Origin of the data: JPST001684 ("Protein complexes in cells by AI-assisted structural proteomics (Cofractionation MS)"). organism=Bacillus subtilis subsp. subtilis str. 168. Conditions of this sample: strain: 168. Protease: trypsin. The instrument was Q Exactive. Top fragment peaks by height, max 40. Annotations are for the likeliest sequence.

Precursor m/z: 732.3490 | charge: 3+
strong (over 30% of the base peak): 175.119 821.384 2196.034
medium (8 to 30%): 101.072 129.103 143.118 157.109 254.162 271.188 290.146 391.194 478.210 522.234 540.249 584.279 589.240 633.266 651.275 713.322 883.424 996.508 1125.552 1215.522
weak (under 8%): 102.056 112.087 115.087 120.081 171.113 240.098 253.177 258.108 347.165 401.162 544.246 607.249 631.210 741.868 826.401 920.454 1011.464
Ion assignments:
175.119,y1 +R
290.146,y2 +D
391.194,y3 +T
522.234,y4 +M
651.275,y5 +E
821.384,y7 +GI
920.454,y8 +V
741.868,y13^2
254.162,b2 +RP
584.279,b5 +NTD
713.322,b6 +E
826.401,b7 +L
883.424,b8 +G
996.508,b9 +L
157.109,y1-18
633.266,y5-18
1011.464,y18-17^2
143.118,int. LG-28
171.113,int. LG
101.072,imm. Q
102.056,imm. E
112.087,imm. R-17
Top candidate: RPNTDELGLEQVGIEMTDR + a sodium ion in place of a proton (+21.982 Da) (site open), 0.90
Source protein: Dihydrolipoyl dehydrogenase (pdhD, P21880); Position in protein: 276-294